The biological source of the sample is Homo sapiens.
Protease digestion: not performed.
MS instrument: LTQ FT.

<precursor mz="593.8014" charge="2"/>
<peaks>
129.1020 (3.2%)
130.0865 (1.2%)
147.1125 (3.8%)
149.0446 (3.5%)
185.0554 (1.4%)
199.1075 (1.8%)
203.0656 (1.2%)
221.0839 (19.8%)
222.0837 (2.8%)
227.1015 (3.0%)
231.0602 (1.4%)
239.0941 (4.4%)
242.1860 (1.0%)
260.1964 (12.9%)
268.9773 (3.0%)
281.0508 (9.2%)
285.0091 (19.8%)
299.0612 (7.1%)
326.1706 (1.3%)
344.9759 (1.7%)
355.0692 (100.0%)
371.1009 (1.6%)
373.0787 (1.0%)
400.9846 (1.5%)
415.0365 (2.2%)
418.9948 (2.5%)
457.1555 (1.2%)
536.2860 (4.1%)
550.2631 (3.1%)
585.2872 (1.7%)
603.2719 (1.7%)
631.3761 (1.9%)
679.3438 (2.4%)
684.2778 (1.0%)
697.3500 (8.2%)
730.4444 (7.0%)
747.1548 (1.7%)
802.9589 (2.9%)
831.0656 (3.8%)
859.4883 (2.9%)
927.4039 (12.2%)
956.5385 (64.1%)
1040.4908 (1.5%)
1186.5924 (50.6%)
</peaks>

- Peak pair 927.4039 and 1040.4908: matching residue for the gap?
  The spacing of 113.0869 matches leucine or isoleucine (L/I), whose residue mass is 113.0841.

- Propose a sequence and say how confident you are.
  {"DDPEVQKDIK": "99%"}

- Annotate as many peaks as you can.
  129.1020 is y1-H2O | 130.0865 is y1-NH3 | 147.1125 is y1 | 203.0656 is a2 | 231.0602 is b2 | 242.1860 is y2-H2O | 260.1964 is y2 | 326.1706 is internal PEV | 457.1555 is b4 | 536.2860 is y9^2 | 585.2872 is precursor-NH3^2 | 631.3761 is y5 | 684.2778 is b6 | 697.3500 is internal PEVQKD | 730.4444 is y6 | 859.4883 is y7 | 927.4039 is b8 | 956.5385 is y8 | 1040.4908 is b9 | 1186.5924 is precursor

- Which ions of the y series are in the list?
  y1, y2, y5, y6, y7, y8 and y9.

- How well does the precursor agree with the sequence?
  Error +0.4 ppm vs. calculated m/z 593.8011.

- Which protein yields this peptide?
  Stress-70 protein, mitochondrial (HSPA9, P38646), residues 129 to 138.

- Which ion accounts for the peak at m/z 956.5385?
  The signal at m/z 956.5385 is annotated y8: the last 8 residues (PEVQKDIK), charge 1+.